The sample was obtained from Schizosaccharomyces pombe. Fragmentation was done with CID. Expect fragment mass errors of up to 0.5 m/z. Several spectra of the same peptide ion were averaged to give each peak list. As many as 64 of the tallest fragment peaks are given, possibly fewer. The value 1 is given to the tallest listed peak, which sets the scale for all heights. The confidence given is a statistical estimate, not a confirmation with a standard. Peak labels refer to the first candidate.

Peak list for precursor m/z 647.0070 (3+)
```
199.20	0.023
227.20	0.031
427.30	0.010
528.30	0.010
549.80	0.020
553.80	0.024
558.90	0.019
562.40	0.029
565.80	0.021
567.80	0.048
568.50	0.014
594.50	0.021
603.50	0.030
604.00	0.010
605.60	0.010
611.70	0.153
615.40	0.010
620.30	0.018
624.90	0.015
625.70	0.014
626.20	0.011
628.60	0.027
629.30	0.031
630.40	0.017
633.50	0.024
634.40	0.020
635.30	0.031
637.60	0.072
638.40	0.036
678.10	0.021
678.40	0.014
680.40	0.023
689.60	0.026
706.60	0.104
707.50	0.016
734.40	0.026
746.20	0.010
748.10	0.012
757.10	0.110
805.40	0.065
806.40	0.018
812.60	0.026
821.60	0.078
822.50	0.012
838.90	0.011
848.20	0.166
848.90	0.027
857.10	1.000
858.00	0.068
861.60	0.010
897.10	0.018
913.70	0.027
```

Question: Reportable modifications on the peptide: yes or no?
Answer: Yes, it is modified: carbamidomethylation on C17.

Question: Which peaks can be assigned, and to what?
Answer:
y5	562.40
y7	734.40
y8	805.40
y14²⁺	678.10
y15²⁺	706.60
y16²⁺	757.10
y17²⁺	821.60
y18²⁺	857.10
y19²⁺	913.70
b2	227.20
b12²⁺	567.80
b15²⁺	689.60
y18-H2O²⁺	848.20
b15-H2O²⁺	680.40
a2	199.20
y8 13C	806.40

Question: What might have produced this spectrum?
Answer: IIAETGAGQHGVATAIC(+57.02)AAK
Posterior probability: 0.99

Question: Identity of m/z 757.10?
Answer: m/z 757.10 is assigned as y16²⁺, that is, the last 16 residues (TGAGQHGVATAICAAK), charge 2+.

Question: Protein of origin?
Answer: Tryptophan synthase (trp2, O13831), residues 400 to 419.

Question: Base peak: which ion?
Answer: The ion y18²⁺ gives the peak at m/z 857.10; it corresponds to the last 18 residues (AETGAGQHGVATAICAAK), charge 2+.